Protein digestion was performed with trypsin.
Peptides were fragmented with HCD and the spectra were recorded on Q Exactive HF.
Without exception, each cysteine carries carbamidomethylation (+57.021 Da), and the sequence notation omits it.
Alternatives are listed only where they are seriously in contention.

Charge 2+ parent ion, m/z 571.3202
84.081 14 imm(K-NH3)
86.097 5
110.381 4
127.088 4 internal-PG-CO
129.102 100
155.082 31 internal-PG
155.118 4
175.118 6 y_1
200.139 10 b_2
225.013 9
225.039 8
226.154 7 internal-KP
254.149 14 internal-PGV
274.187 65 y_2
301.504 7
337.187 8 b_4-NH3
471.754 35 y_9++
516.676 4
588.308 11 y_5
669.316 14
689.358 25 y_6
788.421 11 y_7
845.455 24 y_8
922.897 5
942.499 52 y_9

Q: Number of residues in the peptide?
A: 11 residues.

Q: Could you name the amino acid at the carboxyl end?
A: Residue: arginine (R).

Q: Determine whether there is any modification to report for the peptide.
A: The answer is no.

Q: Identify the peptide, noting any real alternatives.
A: AKPGVTAQDVR, probability 99%

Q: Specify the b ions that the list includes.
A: b2.

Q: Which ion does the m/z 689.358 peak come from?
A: The ion y_6 accounts for m/z 689.358: the last 6 residues (TAQDVR), charge 1+.

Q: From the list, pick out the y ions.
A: y1, y2, y5, y6, y7, y8 and y9.

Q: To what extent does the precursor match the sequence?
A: Using the theoretical m/z of 571.3198, one obtains an error of +0.6 ppm.